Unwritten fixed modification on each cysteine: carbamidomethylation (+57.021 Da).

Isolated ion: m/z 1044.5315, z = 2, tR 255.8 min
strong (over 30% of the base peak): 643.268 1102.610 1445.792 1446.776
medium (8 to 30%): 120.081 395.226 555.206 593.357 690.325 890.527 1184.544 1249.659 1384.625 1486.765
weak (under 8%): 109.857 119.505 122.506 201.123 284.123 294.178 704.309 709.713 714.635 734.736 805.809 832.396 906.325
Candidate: DLNDNAPVFPDPSIVVTFK - 90%
Theoretical neutral mass: 2087.0575 Da; Error: -4.3 ppm; Matched intensity: 63%; Cleavages seen: 7 of 18; Protein match: Protocadherin Fat 4 (FAT4, Q6V0I7); Position in protein: 127-145; Neutral mass: 2087.048 Da; Residues the ladder does not order: D1-A6, P7-V8, P10-D11, P12-I14, F18-K19
Peak annotations:
F immonium 120.081
a2+ 201.123
y2+ 294.178
y3+ 395.226
b5-NH3+ 555.206
y5+ 593.357
b6+ 643.268
y8+ 890.527
y10+ 1102.610
y11+ 1249.659
y13+ 1445.792

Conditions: Taxonomy: Homo sapiens. Recorded for this sample: fraction: 02. Enzyme used for proteolysis: trypsin. Spectra were acquired by HCD fragmentation.